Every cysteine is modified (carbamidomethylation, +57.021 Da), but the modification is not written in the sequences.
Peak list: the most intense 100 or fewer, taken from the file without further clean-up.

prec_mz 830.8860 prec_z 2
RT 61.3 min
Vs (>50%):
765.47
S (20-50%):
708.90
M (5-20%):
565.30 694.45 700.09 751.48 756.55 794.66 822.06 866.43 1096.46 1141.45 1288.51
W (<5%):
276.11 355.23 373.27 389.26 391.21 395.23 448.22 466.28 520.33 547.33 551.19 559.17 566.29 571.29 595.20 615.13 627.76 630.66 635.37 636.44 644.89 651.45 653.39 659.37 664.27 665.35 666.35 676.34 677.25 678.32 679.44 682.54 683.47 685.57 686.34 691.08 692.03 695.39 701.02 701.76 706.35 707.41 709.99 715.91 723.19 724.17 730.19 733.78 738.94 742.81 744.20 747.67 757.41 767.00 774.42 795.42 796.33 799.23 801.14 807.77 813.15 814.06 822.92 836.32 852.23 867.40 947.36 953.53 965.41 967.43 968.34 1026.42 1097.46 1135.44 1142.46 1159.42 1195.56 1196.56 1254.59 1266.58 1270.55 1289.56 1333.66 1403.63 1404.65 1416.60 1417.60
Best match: KEHAVEGDCDFQLL
Estimated confidence: 99%
Modifications: only the fixed ones
Elemental formula: C71H109N19O25S
Theoretical neutral mass: 1659.7563 Da
Precursor error: +0.7 ppm
Matched intensity: 74%
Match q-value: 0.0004
Species: Homo sapiens
Residues whose order the peaks leave open: K1-A4, C9-D10
Peak identities:
- b5, 565.30
- b5 M+1, 566.29
- b11(2+), 644.89
- b6, 694.45
- b6 M+1, 695.39
- b12(2+), 708.90
- b7, 751.48
- b13-H2O(2+), 756.55
- b13(2+), 765.47
- y6, 795.42
- y6 M+1, 796.33
- p-H2O(2+), 822.06
- b8, 866.43
- b8 M+1, 867.40
- y8, 967.43
- y8 M+1, 968.34
- y9, 1096.46
- y9 M+1, 1097.46
- b10, 1141.45
- b10 M+1, 1142.46
- y10, 1195.56
- y10 M+1, 1196.56
- b11, 1288.51
- b11 M+1, 1289.56
- b12, 1416.60
- b12 M+1, 1417.60

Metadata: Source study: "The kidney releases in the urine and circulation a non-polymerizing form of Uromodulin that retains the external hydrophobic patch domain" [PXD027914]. Organism: Homo sapiens. Recorded for this sample: method: Orbitrap Fusion Lumos, chymotrypsin digest, CID. Proteolysis was carried out with chymotrypsin. Fragmentation method: CID. Fragments were measured at unit resolution, so match them within 0.5 m/z.